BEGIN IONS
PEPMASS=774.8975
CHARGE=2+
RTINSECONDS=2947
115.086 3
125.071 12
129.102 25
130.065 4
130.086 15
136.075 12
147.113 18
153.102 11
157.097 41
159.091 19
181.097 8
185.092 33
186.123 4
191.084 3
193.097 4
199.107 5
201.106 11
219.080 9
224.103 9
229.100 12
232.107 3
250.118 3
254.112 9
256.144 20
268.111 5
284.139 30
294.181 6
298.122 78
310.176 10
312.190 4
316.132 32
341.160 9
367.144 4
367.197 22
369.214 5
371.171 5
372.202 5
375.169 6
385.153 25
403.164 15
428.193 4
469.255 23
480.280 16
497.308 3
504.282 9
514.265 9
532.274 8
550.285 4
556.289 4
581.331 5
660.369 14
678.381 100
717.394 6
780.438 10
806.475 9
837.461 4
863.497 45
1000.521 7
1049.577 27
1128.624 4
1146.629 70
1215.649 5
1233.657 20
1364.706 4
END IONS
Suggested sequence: SPMSPWGKPTLGYK (prob. 99%)
Mods: none
Formula: C72H109N17O19S
Theoretical neutral mass: 1547.7806 Da
Mass error: -0.1 ppm
Bonds covered: 12 of 13
Organism: Priestia megaterium
Observed mass: 1547.780 Da
Stretches of unproven order: S1-P2
Labelled peaks:
  129.102 y1-H2O
  130.086 y1-NH3
  136.075 immonium Y
  147.113 y1
  157.097 a2
  159.091 immonium W
  181.097 PT-H2O internal
  185.092 b2
  186.123 GK internal
  191.084 MS-CO internal
  199.107 PT internal
  201.106 PM-CO internal
  219.080 MS internal
  229.100 PM internal
  256.144 PW-CO internal
  284.139 PW internal
  294.181 PTL-H2O internal
  298.122 b3-H2O
  310.176 y2
  312.190 PTL internal
  316.132 b3
  341.160 PWG internal
  367.197 y3
  369.214 PTLG internal
  371.171 SPW internal
  372.202 WGK internal
  375.169 a4
  385.153 b4-H2O
  403.164 b4
  428.193 SPWG internal
  469.255 PWGK internal
  480.280 y4
  532.274 PTLGY internal
  581.331 y5
  660.369 y6-H2O
  678.381 y6
  806.475 y7
  863.497 y8
  1049.577 y9
  1128.624 y10-H2O
  1146.629 y10
  1215.649 y11-H2O
  1233.657 y11
  1364.706 y12

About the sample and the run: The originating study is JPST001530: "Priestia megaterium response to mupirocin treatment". The sample originates from Priestia megaterium NBRC 15308 = ATCC 14581. Protein cleavage by trypsin. Run on Q Exactive.